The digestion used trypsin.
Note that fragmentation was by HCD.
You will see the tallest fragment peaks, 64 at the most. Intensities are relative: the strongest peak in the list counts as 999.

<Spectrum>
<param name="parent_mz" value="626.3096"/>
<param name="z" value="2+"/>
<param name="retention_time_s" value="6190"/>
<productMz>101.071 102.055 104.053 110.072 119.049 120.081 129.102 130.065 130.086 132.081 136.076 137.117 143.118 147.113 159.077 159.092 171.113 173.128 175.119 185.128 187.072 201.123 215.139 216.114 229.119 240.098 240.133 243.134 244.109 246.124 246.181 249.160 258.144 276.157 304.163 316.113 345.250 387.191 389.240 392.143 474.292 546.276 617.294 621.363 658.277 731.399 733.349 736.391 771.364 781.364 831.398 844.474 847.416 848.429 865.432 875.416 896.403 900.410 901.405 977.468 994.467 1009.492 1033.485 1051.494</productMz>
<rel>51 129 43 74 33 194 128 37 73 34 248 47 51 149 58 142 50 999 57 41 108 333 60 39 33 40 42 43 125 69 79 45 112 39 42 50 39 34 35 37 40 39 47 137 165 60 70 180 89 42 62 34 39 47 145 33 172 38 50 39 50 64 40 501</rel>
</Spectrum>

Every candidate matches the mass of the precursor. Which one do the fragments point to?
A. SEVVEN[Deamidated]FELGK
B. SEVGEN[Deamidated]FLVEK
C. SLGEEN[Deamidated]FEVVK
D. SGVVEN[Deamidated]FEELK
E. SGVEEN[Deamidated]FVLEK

(C)

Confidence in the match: 99%
Assignments: 102.055 = immonium E, 120.081 = immonium F, 129.102 = y1-H2O+, 130.086 = y1-NH3+, 143.118 = internal LG-CO, 147.113 = y1+, 159.077 = internal GE-CO, 171.113 = internal LG, 173.128 = a2+, 187.072 = internal GE, 201.123 = b2+, 229.119 = internal EV, 240.133 = b3-H2O+, 246.181 = y2+, 258.144 = b3+, 316.113 = internal GEE, 345.250 = y3+, 387.191 = b4+, 392.143 = internal EN[Deamidated]F, 474.292 = y4+, 621.363 = y5+, 736.391 = y6+, 847.416 = y7-H2O+, 865.432 = y7+, 994.467 = y8+, 1033.485 = y9-H2O+, 1051.494 = y9+